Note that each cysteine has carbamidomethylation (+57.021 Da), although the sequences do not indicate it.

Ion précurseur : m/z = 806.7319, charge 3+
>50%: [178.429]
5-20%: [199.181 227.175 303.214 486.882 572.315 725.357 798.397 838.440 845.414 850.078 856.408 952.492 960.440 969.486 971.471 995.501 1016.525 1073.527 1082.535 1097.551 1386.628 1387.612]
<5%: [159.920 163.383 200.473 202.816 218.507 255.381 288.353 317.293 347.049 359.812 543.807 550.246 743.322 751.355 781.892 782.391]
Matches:
1. (+27.99)-DKDQEVLLQTFLDDASPGDKR (low, 60%)
2. DK(+27.99)DQEVLLQTFLDDASPGDKR (very low, 20%)
Ions assigned under the best match:
* 303.214 = y2+
* 572.315 = y5+
* 725.357 = y13++
* 743.322 = b6+
* 781.892 = y14++
* 782.391 = y14++ iso1
* 838.440 = y15++
* 845.414 = y8+
* 856.408 = b7+
* 952.492 = y17++
* 960.440 = y9+
* 969.486 = b8+
* 1016.525 = y18++
* 1073.527 = y10+
* 1097.551 = b9+

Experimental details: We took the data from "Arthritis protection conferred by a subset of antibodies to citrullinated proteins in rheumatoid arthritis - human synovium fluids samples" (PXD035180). The sample is from Homo sapiens. Experimental condition: material: synovial fluid, immunoprecipitated; clinical group: rheumatoid arthritis. The proteins had been digested by trypsin. Peptides were fragmented with HCD and the spectra were recorded on Orbitrap Fusion Lumos.